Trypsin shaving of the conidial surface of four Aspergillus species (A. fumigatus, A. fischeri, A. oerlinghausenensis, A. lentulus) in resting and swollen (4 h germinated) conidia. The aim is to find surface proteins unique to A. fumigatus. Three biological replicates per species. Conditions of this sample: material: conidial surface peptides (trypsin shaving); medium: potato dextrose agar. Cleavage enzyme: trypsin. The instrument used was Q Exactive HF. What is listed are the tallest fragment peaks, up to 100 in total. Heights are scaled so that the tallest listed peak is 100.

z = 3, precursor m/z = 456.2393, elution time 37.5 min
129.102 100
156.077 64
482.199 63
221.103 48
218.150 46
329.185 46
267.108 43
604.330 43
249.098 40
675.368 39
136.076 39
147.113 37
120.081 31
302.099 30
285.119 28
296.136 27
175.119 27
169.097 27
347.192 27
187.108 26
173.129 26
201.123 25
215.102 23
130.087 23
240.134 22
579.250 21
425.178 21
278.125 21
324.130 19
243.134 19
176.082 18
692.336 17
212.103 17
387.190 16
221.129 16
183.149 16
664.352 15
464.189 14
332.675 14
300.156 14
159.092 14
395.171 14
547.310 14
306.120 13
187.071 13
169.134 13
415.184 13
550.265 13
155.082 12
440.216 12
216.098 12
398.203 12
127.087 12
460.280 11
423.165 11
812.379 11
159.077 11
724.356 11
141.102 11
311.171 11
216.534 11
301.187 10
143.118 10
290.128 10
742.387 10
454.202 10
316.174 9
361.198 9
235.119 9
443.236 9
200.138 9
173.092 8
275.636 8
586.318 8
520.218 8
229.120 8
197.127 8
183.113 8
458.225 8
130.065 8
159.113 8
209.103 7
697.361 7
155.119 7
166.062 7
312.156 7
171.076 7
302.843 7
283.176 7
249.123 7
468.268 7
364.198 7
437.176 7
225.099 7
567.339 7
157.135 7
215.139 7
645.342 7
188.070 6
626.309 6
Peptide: SAHEGPIAGSLEAK
Estimated confidence: 90%
Mods: none
Molecular formula: C58H95N17O21
Calculated mass: 1365.6888 Da
Mass error: +5.3 ppm
Matched intensity: 40%
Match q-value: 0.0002
Measured neutral mass: 1365.696 Da
Ions assigned: 147.11 y1; 218.15 y2; 347.19 y3; 460.28 y4; 547.31 y5; 604.33 y6; 675.37 y7; 159.08 b2; 296.14 b3; 425.18 b4; 482.20 b5; 579.25 b6; 290.13 b6²⁺; 692.34 b7; 129.10 y1-H2O; 130.09 y1-NH3; 200.14 y2-H2O; 201.12 y2-NH3; 329.19 y3-H2O; 586.32 y6-H2O; 278.13 b3-H2O; 464.19 b5-H2O; 454.20 a5; 216.10 int(AGS); 306.12 int(HEG-H2O); 324.13 int(HEG); 387.19 int(GSLE)